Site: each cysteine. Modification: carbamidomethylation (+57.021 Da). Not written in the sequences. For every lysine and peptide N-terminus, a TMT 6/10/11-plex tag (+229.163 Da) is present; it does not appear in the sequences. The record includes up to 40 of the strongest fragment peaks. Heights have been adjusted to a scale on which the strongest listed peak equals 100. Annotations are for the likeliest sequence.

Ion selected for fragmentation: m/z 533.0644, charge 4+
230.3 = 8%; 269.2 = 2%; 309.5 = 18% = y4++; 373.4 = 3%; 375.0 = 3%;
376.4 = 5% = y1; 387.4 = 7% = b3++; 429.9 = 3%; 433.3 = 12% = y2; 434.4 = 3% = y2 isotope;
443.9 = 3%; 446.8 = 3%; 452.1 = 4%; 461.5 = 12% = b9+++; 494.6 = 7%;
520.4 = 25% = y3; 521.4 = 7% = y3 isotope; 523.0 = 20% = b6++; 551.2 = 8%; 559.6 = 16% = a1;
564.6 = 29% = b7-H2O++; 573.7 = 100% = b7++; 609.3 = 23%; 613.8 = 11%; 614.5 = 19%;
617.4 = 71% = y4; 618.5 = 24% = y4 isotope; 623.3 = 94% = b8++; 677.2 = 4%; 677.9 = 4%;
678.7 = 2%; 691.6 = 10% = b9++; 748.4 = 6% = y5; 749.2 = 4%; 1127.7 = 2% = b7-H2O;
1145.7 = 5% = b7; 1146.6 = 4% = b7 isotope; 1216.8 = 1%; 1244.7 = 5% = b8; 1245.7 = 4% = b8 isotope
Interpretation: KGEITGTVHMPSGK
How sure: confident, 99%
PTMs: only the fixed ones
Chemical formula: C85[13C]12H164N21[15N]3O26S
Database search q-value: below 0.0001

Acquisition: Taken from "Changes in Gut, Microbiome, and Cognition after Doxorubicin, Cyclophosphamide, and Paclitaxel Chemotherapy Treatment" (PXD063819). The sample was taken from Mus musculus. Proteins were subjected to digestion with trypsin. The instrument in this experiment was Orbitrap Eclipse. Fragments were measured at unit resolution, so match them within 0.5 m/z.